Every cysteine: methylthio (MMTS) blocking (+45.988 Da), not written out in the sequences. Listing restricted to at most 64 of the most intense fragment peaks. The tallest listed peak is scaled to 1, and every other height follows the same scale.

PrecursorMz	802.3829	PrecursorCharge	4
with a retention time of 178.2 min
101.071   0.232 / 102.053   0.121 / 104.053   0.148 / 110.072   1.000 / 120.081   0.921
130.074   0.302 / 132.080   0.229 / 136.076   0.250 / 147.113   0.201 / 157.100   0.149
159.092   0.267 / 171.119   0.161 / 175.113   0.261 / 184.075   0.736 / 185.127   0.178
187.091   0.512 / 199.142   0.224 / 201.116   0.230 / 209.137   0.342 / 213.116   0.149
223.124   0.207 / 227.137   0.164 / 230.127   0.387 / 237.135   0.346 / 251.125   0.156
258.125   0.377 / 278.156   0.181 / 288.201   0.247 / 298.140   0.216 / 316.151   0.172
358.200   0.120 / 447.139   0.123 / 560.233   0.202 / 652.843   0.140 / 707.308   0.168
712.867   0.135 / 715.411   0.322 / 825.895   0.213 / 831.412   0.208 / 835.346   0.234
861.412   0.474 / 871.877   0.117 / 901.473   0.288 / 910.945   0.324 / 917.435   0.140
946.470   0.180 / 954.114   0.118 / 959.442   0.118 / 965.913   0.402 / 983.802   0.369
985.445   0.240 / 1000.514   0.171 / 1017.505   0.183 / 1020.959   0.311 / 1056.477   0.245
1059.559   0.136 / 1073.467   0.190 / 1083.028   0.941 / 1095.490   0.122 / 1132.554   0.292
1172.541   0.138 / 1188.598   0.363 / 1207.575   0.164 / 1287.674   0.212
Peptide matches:
#1 AWAQFGFHFDADELFHVELDAAQTVWR (0.90)
PTMs: none
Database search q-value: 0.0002
Identified fragments: 946.470: y8 | 1059.559: y9 | 1188.598: y10 | 1287.674: y11 | 712.867: y12²⁺ | 917.435: y23³⁺ | 983.802: y25³⁺ | 258.125: b2 | 230.127: a2 | 101.071: immonium Q | 110.072: immonium H | 120.081: immonium F | 159.092: immonium W

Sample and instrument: organism=Gallus gallus. The study asks how chicken astrovirus infection, linked to white chick syndrome, changes the spleen proteome. Twenty-one-day-old specific-pathogen-free White Leghorn chickens were orally infected with the virus or given PBS, and spleens taken 4 days later were compared by label-free quantitative proteomics and integrated with earlier RNA-seq data. Experimental condition: strain: specific-pathogen-free White Leghorn; material: spleen; time: 4 days post-infection. Enzyme used for proteolysis: trypsin. Spectrometer: Q Exactive.